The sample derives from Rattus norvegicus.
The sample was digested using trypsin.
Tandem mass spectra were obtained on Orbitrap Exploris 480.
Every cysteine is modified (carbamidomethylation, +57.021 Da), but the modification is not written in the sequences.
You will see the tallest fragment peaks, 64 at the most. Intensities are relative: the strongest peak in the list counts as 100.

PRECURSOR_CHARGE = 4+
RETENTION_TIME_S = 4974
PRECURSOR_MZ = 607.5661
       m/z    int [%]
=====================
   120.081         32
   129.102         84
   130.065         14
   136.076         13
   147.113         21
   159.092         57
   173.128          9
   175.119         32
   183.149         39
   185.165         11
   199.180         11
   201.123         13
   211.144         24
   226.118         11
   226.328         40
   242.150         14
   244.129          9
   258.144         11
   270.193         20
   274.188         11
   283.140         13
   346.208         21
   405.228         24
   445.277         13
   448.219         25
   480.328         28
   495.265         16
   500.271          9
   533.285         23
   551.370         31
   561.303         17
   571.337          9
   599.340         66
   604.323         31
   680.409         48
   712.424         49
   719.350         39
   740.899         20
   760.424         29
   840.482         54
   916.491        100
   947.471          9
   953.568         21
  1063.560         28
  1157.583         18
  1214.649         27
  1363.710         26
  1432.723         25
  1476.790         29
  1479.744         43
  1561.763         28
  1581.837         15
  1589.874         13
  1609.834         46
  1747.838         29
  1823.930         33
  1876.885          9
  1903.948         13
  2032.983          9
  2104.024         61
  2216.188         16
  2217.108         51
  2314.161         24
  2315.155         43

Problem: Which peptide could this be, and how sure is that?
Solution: {"RIPLAEWESRIEEVDAQMVR": "99%"}

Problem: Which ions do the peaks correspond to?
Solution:
* 159.092 = immonium W
* 175.119 = y1
* 270.193 = b2
* 274.188 = y2
* 405.228 = y3
* 480.328 = b4
* 533.285 = y4
* 551.370 = b5
* 604.323 = y5
* 680.409 = b6
* 719.350 = y6
* 740.899 = b12²⁺
* 1432.723 = y12
* 1561.763 = y13
* 1581.837 = a13
* 1609.834 = b13
* 1747.838 = y14
* 1823.930 = b15
* 1876.885 = y15